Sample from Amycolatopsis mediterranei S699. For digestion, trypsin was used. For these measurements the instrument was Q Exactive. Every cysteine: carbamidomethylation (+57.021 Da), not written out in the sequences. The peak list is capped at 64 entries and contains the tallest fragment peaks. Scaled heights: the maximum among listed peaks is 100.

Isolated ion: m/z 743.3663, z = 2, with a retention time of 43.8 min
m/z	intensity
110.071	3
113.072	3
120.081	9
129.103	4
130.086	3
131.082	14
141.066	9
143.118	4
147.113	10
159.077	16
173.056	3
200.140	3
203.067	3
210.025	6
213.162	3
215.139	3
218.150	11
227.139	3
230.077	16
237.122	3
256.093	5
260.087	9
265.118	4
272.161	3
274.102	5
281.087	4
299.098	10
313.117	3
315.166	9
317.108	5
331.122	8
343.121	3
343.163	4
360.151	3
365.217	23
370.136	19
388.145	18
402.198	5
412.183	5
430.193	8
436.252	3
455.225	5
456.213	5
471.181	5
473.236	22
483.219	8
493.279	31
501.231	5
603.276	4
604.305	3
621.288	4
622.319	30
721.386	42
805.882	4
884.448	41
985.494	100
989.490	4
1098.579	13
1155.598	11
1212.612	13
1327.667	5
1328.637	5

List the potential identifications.
ASDGGITYVEGAFAK
Probability correct: 99%

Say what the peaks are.
120.081: imm(F)
129.103: y1-H2O
130.086: y1-NH3
131.082: a2
141.066: b2-H2O
147.113: y1
159.077: b2
173.056: internal DG
200.140: y2-H2O
203.067: internal SD
215.139: internal IT
218.150: y2
230.077: internal DGG
237.122: internal TY-CO
256.093: b3-H2O
260.087: internal SDG
265.118: internal TY
272.161: internal GIT
274.102: b3
313.117: b4-H2O
317.108: internal SDGG
331.122: b4
343.163: internal DGGI
360.151: a5
365.217: y3
370.136: b5-H2O
388.145: b5
436.252: y4
473.236: a6
483.219: b6-H2O
493.279: y5
501.231: b6
604.305: y6-H2O
622.319: y6
721.386: y7
884.448: y8
985.494: y9
1098.579: y10
1155.598: y11
1212.612: y12
1327.667: y13

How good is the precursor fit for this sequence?
That is an error of +2.2 ppm, since the calculated m/z is 743.3646.